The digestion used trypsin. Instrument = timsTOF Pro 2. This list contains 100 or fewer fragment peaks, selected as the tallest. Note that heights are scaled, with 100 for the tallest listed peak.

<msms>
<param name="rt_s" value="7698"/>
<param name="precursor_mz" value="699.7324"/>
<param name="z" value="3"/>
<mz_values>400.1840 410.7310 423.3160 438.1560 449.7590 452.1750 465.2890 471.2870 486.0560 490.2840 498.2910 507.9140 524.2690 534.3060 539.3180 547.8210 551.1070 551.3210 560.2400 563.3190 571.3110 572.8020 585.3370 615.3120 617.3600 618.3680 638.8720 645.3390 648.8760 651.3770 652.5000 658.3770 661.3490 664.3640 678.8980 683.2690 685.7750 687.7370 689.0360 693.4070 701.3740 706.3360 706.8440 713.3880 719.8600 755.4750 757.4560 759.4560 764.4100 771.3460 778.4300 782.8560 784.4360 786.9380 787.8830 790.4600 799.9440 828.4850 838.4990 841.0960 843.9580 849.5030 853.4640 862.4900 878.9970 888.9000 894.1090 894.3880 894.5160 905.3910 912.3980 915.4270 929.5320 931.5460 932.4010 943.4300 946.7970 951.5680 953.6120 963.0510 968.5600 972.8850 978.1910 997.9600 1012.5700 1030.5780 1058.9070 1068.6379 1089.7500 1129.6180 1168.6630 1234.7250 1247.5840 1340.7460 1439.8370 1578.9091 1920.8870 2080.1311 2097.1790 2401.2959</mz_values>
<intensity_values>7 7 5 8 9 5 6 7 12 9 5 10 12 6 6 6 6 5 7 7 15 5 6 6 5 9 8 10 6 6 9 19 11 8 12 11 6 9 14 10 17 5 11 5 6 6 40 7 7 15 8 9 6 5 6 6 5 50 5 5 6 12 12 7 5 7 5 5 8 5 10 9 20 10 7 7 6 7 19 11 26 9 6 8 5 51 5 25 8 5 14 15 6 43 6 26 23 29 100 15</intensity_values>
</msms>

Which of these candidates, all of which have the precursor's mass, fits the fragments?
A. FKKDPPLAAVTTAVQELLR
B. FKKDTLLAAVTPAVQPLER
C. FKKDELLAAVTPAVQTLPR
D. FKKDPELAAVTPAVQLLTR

The answer is FKKDPPLAAVTTAVQELLR, option A. Matched b and y ions: 12 for A, 2 for B, 1 for C and 1 for D.

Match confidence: 0.99
Explained peaks: 534.3060 -> b10++, 658.3770 -> y5, 713.3880 -> b6, 757.4560 -> y6, 784.4360 -> b15++, 828.4850 -> y7, 929.5320 -> y8, 968.5600 -> b9, 1012.5700 -> y9-H2O, 1030.5780 -> y9, 1168.6630 -> b11, 1340.7460 -> b13, 1578.9091 -> y15, 2097.1790 -> precursor